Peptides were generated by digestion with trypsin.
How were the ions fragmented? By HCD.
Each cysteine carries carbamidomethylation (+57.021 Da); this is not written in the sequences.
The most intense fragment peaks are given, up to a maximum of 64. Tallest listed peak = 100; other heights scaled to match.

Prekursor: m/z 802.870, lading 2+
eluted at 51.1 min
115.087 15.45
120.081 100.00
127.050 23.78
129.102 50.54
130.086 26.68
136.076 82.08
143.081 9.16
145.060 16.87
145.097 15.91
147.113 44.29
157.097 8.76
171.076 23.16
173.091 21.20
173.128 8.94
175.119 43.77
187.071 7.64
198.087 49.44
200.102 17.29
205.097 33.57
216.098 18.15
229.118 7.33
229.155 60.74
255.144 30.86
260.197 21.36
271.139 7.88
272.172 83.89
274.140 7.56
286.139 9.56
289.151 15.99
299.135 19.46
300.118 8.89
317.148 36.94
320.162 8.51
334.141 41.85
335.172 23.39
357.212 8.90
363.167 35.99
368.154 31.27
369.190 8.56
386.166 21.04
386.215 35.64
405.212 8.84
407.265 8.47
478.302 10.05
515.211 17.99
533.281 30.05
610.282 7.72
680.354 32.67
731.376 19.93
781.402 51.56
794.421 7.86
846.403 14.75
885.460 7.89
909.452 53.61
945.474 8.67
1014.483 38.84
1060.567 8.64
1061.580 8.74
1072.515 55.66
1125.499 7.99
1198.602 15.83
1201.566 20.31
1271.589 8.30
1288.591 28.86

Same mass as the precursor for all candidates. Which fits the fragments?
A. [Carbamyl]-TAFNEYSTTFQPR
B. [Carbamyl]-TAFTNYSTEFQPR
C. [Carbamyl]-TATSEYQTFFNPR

Option C: [Carbamyl]-TATSEYQTFFNPR. Tally of matched b and y ions: 5 for A, 5 for B and 13 for C.

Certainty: 0.99
Ion assignments: 175.119 y1 | 272.172 y2 | 386.215 y3 | 533.281 y4 | 680.354 y5 | 781.402 y6 | 909.452 y7 | 1072.515 y8 | 1201.566 y9 | 1288.591 y10 | 145.060 b1 | 216.098 b2 | 317.148 b3 | 255.144 y2-NH3 | 369.190 y3-NH3 | 1271.589 y10-NH3 | 198.087 b2-H2O | 299.135 b3-H2O | 386.166 b4-H2O | 515.211 b5-H2O | 289.151 a3 | 145.097 int. AT-CO | 173.091 int. AT | 120.081 imm(F) | 136.076 imm(Y)